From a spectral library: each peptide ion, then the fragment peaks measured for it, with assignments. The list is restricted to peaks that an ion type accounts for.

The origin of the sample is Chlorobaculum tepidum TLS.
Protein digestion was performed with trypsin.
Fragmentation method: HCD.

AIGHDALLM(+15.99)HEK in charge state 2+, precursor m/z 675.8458
[908.483 100] <y8-CH4SO>
[643.846 79] <precursor-CH4SO²⁺>
[972.481 76] <y8>
[551.786 75] <y10-CH4SO²⁺>
[413.214 66] <y3>
[523.275 57] <y9-CH4SO²⁺>
[351.214 52] <a4>
[583.785 52] <y10²⁺>
[857.454 50] <y7>
[793.455 47] <y7-CH4SO>
[494.235 44] <b5>
[258.145 43] <y2-H2O>
[1102.564 42] <y10-CH4SO>
[555.273 38] <y9²⁺>
[678.357 35] <b7>
[673.335 35] <y5>
[276.155 34] <y2>
[791.442 34] <b8>
[310.114 34] <int(GHD)>
[565.272 33] <b6>
[938.477 32] <b9>
[609.335 32] <y5-CH4SO>
[496.251 31] <y4-CH4SO>
[874.479 29] <b9-CH4SO>
[786.418 29] <y6>
[379.209 29] <b4>
[1166.562 28] <y10>
[722.420 26] <y6-CH4SO>
[560.252 25] <y4>
[381.152 23] <int(GHDA)>
[640.329 23] <y11²⁺>
[185.128 21] <b2>
[574.780 17] <y10-H2O²⁺>
[666.845 15] <precursor-H2O²⁺>
[1045.542 15] <y9-CH4SO>
[242.150 13] <b3>
Conf.: confident

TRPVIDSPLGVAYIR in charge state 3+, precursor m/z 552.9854
[678.395 100] <y6>
[183.149 60] <int(PL-CO)>
[769.421 58] <b7>
[751.410 43] <b7-H2O>
[700.400 39] <y13²⁺>
[682.391 37] <b6>
[522.304 35] <y4>
[791.480 34] <y7>
[211.144 20] <int(PL)>
[201.124 16] <int(ID-CO)>
[888.535 13] <y8>
[451.266 13] <y3>
[229.118 12] <int(ID)>
[1036.576 12] <b10>
[454.279 11] <b4>
[197.128 11] <int(PV)>
[258.157 8] <b2>
[271.176 7] <y2-NH3>
Conf.: confident